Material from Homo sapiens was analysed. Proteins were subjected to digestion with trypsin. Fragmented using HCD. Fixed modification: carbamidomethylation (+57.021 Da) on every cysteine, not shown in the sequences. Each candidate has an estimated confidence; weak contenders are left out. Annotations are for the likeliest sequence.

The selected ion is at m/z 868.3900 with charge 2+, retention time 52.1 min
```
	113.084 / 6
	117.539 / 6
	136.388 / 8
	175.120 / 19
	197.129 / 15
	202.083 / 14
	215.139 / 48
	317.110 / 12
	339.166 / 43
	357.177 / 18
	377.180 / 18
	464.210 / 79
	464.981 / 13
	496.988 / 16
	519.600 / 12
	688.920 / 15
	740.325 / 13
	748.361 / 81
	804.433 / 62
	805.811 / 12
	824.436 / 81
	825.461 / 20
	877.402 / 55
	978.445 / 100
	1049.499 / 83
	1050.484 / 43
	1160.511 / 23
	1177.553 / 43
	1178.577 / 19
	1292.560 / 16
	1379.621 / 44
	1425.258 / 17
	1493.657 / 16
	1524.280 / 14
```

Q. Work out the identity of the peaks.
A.
175.120,y1
377.180,y3
464.210,y4
748.361,y7
877.402,y8
978.445,y9
1049.499,y10
1177.553,y11
1292.560,y12
1379.621,y13
1493.657,y14
357.177,b3
1160.511,y11-NH3
339.166,b3-H2O
740.325,b7-H2O
215.139,a2
202.083,int NS
317.110,int NSD

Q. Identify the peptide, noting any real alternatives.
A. EINSDQATQ(+0.98)GNISSDR, 99%

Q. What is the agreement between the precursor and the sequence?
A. The theoretical m/z is 868.3901, which gives an error of -0.1 ppm.

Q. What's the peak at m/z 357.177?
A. mz=357.177; ion=b3; description=the first 3 residues (EIN), charge 1+

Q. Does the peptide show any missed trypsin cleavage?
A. There are none.